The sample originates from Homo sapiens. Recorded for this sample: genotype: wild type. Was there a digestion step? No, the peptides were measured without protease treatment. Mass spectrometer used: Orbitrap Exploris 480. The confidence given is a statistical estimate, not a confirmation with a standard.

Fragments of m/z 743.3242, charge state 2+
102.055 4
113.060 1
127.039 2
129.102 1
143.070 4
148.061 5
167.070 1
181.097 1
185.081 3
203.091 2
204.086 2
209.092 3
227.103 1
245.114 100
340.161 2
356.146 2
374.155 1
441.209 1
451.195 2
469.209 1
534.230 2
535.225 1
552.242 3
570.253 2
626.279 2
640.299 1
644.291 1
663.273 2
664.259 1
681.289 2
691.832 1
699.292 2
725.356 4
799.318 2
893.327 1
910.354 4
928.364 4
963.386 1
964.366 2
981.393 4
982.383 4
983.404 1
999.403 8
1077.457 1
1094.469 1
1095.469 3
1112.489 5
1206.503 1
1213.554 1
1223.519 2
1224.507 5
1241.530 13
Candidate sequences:
- EPNQTENDALEPE, confident
Mods: none | Chemical formula: C60H92N16O28 | Calculated monoisotopic mass: 1484.6267 Da | Precursor error: +4.8 ppm | Bond coverage: 9 of 12 | Taxon: Homo sapiens
Matched peaks:
y2	245.114
b11	1241.530
b9	999.403
b10	1112.489
y1	148.061
b11-NH3	1224.507
b9-H2O	981.393
b8-H2O	910.354
b8	928.364
a1	102.055
b9-NH3	982.383
b5-H2O	552.242
b10-NH3	1095.469
b2-H2O	209.092
y3-H2O	356.146
b11-H2O	1223.519
b5	570.253
internal-PNQ	340.161
b4-H2O	451.195
b6	699.292
b6-H2O	681.289
b2	227.103
b10-H2O	1094.469
y3	374.155
a4	441.209
b4	469.209